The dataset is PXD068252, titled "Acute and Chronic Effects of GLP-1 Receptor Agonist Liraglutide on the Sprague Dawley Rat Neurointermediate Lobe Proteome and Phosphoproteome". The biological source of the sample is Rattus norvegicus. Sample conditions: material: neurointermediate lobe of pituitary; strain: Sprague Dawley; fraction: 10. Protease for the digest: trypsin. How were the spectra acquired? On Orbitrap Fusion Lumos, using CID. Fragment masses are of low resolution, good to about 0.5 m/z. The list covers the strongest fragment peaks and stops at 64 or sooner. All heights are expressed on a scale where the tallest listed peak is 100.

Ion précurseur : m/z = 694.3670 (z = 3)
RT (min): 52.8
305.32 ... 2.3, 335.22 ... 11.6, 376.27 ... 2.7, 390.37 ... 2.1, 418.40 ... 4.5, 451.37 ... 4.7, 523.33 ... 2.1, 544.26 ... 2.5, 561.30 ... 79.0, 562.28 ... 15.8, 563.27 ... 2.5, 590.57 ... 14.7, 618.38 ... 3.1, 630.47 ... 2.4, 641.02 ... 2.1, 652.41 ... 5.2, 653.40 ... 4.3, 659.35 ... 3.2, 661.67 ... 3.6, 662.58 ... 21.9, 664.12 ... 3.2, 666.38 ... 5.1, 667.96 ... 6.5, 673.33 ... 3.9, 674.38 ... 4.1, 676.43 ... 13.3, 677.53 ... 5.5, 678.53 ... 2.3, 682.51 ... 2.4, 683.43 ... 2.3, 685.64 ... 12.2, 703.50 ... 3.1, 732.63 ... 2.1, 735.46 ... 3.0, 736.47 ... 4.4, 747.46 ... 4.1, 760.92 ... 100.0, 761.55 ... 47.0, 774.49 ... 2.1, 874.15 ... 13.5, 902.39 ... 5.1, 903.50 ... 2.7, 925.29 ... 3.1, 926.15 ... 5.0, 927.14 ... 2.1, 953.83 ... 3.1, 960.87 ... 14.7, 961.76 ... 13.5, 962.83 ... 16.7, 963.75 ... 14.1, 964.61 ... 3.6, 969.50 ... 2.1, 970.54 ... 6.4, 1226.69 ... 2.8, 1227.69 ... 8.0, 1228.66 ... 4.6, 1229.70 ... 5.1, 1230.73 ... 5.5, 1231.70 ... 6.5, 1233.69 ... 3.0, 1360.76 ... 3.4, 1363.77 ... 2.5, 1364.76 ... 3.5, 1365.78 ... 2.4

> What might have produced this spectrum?
[+304.2071]-ALEEK[+304.2071]PEDPEC[+57.0215]R [99%]

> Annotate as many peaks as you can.
mz,ion
335.22,y2
561.30,y4
676.43,y5
902.39,y7
667.96,y8 2+
732.63,y9 2+
376.27,b1
618.38,b3
747.46,b4
703.50,b7 2+
760.92,b8 2+
874.15,b10 2+
544.26,y4-NH3
590.57,b5 2+ or a3
562.28,y4 13C
677.53,y5 13C
903.50,y7 13C

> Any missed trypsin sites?
No missed sites.

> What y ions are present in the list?
y2, y4, y5, y7, y8 and y9.